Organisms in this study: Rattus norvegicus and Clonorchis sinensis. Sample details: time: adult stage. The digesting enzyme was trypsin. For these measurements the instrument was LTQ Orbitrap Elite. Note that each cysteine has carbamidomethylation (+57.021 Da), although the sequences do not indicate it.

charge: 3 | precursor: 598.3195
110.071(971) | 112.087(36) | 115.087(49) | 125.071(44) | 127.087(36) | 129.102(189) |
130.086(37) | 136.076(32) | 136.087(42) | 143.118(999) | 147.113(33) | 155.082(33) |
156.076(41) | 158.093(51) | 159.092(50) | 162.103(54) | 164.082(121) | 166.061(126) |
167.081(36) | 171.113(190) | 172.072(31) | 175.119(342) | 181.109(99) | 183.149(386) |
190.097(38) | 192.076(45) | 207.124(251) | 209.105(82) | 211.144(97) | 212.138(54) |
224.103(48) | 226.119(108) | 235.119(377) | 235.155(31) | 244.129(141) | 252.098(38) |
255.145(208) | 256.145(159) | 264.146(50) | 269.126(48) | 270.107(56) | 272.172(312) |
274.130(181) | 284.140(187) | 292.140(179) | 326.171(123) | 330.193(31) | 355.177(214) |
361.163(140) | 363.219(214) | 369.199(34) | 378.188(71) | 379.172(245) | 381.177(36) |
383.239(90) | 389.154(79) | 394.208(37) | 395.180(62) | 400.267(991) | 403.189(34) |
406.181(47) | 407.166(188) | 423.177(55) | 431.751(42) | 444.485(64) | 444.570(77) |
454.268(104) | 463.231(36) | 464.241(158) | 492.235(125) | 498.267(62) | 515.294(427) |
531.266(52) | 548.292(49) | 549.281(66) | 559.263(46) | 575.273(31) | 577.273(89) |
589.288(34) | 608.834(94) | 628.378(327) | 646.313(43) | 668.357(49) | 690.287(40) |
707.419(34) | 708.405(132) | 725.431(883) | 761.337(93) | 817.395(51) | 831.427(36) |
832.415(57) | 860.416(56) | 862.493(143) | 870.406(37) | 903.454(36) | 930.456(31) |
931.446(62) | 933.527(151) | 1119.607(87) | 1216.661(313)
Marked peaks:
110.071  Imm-H
112.087  Imm-R-NH3
127.087  GP-CO internal
143.118  a2
155.082  GP internal
158.093  y1-NH3
159.092  Imm-W
171.113  b2
175.119  y1
181.109  AH-CO internal
183.149  PI-CO internal
207.124  PH-CO internal
209.105  AH internal
211.144  PI internal
235.119  PH internal
244.129  DK internal
255.145  y2-NH3
256.145  PW-CO internal
270.107  N[+0.9840]GP internal
272.172  y2
284.140  PW internal
292.140  GPH internal
326.171  PID internal
355.177  PWA internal
363.219  y6²⁺
383.239  y3-NH3
395.180  WAH internal
400.267  y3
407.166  N[+0.9840]GPH internal
431.751  y7²⁺
454.268  PIDK internal
463.231  HPID internal
492.235  HPWA internal
498.267  y4-NH3
515.294  y4
549.281  a6
559.263  b6-H2O
577.273  b6
589.288  PHPWA internal
608.834  y10²⁺
628.378  y5
668.357  y11-H2O²⁺
707.419  y6-H2O
708.405  y6-NH3
725.431  y6
862.493  y7
903.454  a9
931.446  b9
933.527  y8
1119.607  y9
1216.661  y10
Sequence: AVN[+0.9840]GPHPWAHPIDKPR (prob. 0.95)
Mods: deamidation on N3
Chemical formula: C82H121N25O21
Precursor mass error: +11.0 ppm
Share of listed intensity explained: 77%
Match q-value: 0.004
Neutral mass: 1791.937 Da